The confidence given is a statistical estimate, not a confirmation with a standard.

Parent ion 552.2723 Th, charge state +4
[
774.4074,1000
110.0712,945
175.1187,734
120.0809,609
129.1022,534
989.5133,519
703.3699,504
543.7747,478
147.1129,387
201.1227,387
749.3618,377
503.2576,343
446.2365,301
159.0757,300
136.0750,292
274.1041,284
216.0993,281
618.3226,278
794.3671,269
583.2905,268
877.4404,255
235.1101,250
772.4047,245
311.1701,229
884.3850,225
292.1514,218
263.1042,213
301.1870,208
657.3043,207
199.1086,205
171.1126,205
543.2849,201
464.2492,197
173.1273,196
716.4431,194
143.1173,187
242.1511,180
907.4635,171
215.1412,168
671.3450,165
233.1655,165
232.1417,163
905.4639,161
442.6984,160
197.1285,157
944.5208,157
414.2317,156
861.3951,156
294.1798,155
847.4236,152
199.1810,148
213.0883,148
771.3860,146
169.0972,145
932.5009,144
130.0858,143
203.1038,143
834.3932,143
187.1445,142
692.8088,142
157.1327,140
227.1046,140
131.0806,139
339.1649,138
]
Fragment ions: 175.1187 = y1 +R, 446.2365 = y4 +AAE, 583.2905 = y5 +H, 292.1514 = y5++, 884.3850 = y8 +GED, 442.6984 = y8++, 692.8088 = y13++, 861.3951 = y16++ +SLH, 169.0972 = b2-NH3, 110.0712 = Imm-H
Peptide call: KGWLSLHTGNLDGEDHAAER (prob. 90%)
Chemical formula: C94H144N30O32
Theoretical neutral mass: 2205.0563 Da
Precursor mass error: +1.7 ppm
Share of listed intensity explained: 20%
Backbone bonds with an ion: 6 of 19
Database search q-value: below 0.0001
From protein: Small ribosomal subunit protein uS3m (MRPS24, Q2M2T7)
Location: 66-85
Protein's organism: Bos taurus
Neutral mass: 2205.060 Da
Probably co-isolated: SAGIASLGVGDR (2+), giving 159.0757 = b2, 216.0993 = b3, 503.2576 = y5, 703.3699 = y7, 774.4074 = y8, 944.5208 = y10

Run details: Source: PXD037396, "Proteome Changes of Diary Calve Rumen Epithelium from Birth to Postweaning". Source species: Bos taurus. Conditions of this sample: strain: Holstein; material: rumen epithelium. The proteins had been digested by trypsin. Mass spectrometer Q Exactive HF, fragmentation HCD.